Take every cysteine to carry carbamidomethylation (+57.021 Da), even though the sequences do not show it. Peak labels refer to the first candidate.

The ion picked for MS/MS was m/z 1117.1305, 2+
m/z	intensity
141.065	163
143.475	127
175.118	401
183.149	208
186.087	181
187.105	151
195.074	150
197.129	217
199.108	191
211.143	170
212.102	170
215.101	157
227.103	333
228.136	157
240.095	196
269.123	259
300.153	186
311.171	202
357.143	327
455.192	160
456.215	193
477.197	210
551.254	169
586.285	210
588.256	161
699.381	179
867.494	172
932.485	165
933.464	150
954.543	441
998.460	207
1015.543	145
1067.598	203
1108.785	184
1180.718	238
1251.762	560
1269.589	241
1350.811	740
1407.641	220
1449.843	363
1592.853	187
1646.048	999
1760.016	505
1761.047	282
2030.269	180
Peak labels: 175.12: y1; 867.49: y7; 954.54: y8; 1180.72: y10; 1251.76: y11; 1350.81: y12; 1760.02: y16; 588.26: b6; 357.14: b4-H2O; 456.22: b5-H2O; 311.17: internal-VNP
Ranking:
* ADSTVNPVVVALLSHTVELLR	0.90
Modifications: none | Monoisotopic mass: 2232.2478 Da | Intensity explained: 35% | Bond coverage: 8 of 20 | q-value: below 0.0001 | Organism: Mycobacterium tuberculosis | Measured neutral mass: 2232.246 Da | Order not fixed by the main ion series: A1-V5, P7-V9, H15-L20

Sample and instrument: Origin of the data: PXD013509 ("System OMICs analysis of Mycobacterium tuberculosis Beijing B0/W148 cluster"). Sample: Mycobacterium tuberculosis. Experimental condition: material: cells; medium: Middlebrook 7H9 with OADC; extract: whole-cell lysate, in-gel trypsin digest. Enzyme used for proteolysis: trypsin. Acquired on Q Exactive.